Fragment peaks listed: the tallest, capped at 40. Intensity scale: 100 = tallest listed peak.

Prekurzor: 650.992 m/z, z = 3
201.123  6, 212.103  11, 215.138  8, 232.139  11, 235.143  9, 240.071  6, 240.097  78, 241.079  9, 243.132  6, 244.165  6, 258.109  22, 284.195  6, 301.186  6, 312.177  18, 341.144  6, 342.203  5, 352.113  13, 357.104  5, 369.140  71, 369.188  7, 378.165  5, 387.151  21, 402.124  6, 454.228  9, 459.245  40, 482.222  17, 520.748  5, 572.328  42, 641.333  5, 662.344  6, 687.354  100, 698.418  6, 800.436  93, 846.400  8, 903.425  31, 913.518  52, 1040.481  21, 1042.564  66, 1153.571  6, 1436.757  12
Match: DGDNILAVIHGSAVNQDGR
Est. probability: 0.90
Also possible: n/a
Elemental formula: C80H131N27O30 | Intensity explained: 12% | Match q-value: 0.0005 | From protein: Polyketide synthase (SYNPCC7002_A1173, A0ACD6B8F3) | Observed mass: 1949.954 Da
Peak annotations:
y2 232.139
y8 846.400
y9 903.425
y10 1040.481
y10^2 520.748
y11 1153.571
y13^2 662.344
y14 1436.757
b4 402.124

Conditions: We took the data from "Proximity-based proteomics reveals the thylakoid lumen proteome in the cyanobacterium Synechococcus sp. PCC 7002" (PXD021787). The study's record names Synechococcus sp. and Picosynechococcus sp. PCC 7002. APEX2 proximity labelling was used to map the thylakoid lumen proteome of the cyanobacterium Synechococcus sp. PCC 7002. Biotinylated proteins from cells expressing lumen-targeted PsbU-APEX2 were compared with those from cells expressing cytoplasmic GFP-APEX2 (two independent samples each) by label-free proteomics. The sample: strain: PCC 7002; material: cells; medium: A+ medium, 37 °C, continuous light; treatment: biotin-phenol 2.5 mM 30 min then H2O2 10 mM 1 min (APEX2 labelling); extract: streptavidin enrichment of biotinylated proteins, on-bead trypsin digest. Proteins were proteolysed with trypsin. Instrument | Q Exactive HF-X. Fragments with a clear isotope pattern were recalculated as singly charged ions.